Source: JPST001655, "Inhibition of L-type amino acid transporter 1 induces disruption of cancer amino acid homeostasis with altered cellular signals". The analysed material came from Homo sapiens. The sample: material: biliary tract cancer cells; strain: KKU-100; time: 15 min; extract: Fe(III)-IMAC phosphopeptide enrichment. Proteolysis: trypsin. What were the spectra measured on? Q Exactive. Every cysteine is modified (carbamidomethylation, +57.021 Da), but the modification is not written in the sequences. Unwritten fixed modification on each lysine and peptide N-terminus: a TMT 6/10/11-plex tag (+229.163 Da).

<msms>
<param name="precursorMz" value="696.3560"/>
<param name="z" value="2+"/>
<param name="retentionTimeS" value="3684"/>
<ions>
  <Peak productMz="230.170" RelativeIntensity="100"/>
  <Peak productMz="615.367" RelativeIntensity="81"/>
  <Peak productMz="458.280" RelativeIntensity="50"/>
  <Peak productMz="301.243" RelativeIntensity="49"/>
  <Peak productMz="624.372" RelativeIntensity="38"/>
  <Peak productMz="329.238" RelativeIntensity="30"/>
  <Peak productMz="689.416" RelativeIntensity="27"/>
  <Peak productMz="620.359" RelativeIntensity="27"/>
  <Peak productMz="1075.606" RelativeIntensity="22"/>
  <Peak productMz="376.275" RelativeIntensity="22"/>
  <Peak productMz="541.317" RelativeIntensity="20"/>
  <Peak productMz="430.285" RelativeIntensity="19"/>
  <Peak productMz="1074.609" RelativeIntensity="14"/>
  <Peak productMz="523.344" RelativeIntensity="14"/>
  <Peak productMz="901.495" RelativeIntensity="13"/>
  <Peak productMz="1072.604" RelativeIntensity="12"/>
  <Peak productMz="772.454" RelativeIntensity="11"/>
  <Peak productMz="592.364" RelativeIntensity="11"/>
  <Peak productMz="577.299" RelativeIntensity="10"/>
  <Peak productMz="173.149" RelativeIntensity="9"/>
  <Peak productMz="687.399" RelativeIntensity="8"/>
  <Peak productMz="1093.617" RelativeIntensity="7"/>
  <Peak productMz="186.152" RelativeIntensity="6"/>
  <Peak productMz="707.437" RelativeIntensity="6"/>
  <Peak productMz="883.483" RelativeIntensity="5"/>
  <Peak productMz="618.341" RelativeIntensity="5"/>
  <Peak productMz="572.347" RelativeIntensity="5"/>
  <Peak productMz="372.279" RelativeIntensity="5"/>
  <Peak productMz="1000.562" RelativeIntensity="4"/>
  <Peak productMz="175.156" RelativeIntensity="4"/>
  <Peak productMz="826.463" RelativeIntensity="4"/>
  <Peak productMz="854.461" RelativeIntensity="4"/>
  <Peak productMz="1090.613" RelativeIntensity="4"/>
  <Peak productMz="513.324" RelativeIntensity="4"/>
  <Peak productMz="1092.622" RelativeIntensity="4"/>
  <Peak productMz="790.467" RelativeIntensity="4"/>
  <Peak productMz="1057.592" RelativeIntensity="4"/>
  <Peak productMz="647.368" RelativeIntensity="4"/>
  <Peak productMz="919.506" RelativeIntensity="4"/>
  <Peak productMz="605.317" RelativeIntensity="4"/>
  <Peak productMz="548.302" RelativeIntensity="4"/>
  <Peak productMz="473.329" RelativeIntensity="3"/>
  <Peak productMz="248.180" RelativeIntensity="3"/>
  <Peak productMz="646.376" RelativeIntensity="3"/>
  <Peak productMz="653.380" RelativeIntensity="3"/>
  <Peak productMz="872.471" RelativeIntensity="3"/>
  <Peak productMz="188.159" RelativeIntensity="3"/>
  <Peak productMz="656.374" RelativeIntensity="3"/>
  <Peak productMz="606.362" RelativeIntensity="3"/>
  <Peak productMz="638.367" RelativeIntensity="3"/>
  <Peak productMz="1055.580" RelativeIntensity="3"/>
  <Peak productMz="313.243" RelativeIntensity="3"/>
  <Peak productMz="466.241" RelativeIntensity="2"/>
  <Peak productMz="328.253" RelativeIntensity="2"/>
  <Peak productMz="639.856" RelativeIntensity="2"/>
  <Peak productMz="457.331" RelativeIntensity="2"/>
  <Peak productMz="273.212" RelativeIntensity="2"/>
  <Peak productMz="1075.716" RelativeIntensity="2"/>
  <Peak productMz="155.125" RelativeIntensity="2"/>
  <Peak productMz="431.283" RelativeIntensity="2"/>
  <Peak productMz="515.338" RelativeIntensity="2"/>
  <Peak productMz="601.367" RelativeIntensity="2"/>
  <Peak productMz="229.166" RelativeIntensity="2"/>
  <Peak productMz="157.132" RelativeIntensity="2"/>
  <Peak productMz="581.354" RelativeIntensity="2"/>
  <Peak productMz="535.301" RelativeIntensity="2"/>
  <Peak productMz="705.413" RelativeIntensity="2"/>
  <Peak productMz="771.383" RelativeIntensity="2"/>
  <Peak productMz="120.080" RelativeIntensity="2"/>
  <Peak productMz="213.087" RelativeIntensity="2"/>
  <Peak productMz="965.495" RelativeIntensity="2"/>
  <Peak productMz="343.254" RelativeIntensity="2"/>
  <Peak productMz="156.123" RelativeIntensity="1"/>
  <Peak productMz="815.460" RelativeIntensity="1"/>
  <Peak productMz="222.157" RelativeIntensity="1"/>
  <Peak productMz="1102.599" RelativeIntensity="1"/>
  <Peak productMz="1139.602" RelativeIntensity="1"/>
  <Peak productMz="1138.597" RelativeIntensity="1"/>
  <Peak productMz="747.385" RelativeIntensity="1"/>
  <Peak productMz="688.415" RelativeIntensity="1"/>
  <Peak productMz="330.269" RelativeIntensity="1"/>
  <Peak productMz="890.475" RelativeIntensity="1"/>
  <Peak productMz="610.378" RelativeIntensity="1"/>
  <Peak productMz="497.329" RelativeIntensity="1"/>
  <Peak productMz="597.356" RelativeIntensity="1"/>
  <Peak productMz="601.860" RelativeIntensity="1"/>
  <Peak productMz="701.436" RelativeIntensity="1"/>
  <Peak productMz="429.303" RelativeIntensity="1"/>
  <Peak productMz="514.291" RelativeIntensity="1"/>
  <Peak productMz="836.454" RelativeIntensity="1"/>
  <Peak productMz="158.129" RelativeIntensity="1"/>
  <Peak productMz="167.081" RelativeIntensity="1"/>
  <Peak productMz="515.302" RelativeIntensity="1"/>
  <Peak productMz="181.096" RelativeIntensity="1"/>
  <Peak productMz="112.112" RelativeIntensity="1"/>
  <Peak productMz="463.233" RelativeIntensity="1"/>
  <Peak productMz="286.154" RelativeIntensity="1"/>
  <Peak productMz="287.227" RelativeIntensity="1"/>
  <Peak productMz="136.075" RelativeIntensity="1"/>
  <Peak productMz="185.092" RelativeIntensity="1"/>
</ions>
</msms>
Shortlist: {"VEM[+15.9949]PS[+79.9663]FK": "99%"}
Calculated monoisotopic mass: 1390.6973 Da
Explained intensity: 46%
Bond coverage: 5 of 6
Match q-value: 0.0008
Organism: Homo sapiens
Measured neutral mass: 1390.697 Da
Order taken from the database: P4-S5
What each peak is: 376.275: y1 +K; 523.344: y2 +F; 329.238: b1 +V; 458.280: b2 +E; 605.317: b3 +M[+15.9949]; 592.364: y3-98; 689.416: y4-98; 836.454: y5-98; 965.495: y6-98; 541.317: b3-64; 638.367: b4-64; 771.383: b5-98; 301.243: a1; 430.285: a2; 647.368: precursor-98^2; 120.080: Imm-F; 230.170: whole tag